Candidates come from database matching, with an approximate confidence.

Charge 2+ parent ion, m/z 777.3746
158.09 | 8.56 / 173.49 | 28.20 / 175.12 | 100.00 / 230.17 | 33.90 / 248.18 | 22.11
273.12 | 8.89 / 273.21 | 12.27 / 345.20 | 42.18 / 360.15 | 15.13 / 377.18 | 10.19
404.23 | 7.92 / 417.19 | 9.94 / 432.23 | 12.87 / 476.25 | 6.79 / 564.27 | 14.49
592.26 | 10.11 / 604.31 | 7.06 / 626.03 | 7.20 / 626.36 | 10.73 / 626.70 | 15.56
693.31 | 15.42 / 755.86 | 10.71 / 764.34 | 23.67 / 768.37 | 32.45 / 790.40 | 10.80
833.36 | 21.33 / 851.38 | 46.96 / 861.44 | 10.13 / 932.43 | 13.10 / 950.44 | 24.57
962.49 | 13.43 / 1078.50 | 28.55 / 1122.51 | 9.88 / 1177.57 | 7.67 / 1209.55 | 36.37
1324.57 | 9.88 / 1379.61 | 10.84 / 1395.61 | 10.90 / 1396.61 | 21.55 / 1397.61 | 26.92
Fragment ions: 158.09 y1-NH3, 175.12 y1, 230.17 intact tag, 273.12 y2-NH3, 345.20 b1, 360.15 y3-NH3, 377.18 y3, 404.23 a2, 432.23 b2, 476.25 y4, 564.27 a3, 592.26 b3, 604.31 y5, 693.31 b4, 764.34 b5, 768.37 prec-H2O++, 790.40 y7, 833.36 b6-H2O, 851.38 b6, 861.44 y8, 932.43 b7-H2O, 950.44 b7, 962.49 y9, 1078.50 b8, 1122.51 y10, 1177.57 b9, 1209.55 y11
Candidate: [+229.1629]-DSC[+57.0215]TASVQVSDR, probability 99%
Modifications: a TMT 6/10/11-plex tag on the N-terminus and carbamidomethylation on C3
Matched intensity: 74%
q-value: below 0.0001
Protein match: Titin (A0A480SN35)
Measured neutral mass: 1552.735 Da

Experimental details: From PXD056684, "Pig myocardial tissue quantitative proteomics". The sample under study is from Sus scrofa domesticus. Conditions of this sample: strain: Large White; material: myocardial tissue. The proteins had been digested by trypsin. The instrument in this experiment was Orbitrap Fusion; ions were fragmented by HCD.